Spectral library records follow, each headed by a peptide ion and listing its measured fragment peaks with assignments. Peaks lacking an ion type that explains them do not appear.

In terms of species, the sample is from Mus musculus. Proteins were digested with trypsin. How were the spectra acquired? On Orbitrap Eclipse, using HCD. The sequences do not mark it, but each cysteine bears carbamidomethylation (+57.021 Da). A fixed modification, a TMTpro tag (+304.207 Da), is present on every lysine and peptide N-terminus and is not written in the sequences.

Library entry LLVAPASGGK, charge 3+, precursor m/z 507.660
117.066 3 internal SG-CO
141.102 27 internal AP-CO
145.061 3 internal SG
159.077 3 internal AS
169.097 24 internal AP
226.164 4 y1++
238.119 10 internal PAS-H2O
240.134 3 internal APA
254.674 5 y2++
256.129 18 internal PAS
305.215 14 whole tag
317.697 4 y4-H2O++
390.304 12 a1
401.741 10 y6-H2O++
410.746 11 y6++
418.299 52 b1
451.321 39 y1
503.388 4 a2
531.383 94 b2
565.363 48 y3
602.456 9 a3
630.451 100 b3
634.385 3 y4-H2O
652.395 61 y4
673.495 5 a4
701.489 93 b4
705.423 5 y5-H2O
723.433 28 y5
820.485 12 y6
869.580 4 b6
Confidence in the match: 99%

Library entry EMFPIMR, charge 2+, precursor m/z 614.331
120.081 15 F immonium
158.092 12 y1-NH3
175.119 67 y1
183.149 21 internal PI-CO
211.144 17 internal PI
245.130 3 internal FP
279.117 4 internal MF
289.133 29 y2-NH3
305.215 5 whole tag
306.160 11 y2
342.185 8 internal PIM
358.213 3 internal FPI
376.169 5 internal MFP
402.218 5 y3-NH3
406.263 6 a1
434.258 28 b1
489.254 4 internal MFPI
499.270 42 y4-NH3
516.297 33 y4
537.303 6 a2
565.298 49 b2
646.338 11 y5-NH3
663.365 15 y5
684.371 17 a3
712.366 100 b3
794.405 49 y6
809.419 8 b4
894.508 8 a5
922.503 24 b5
Confidence in the match: 99%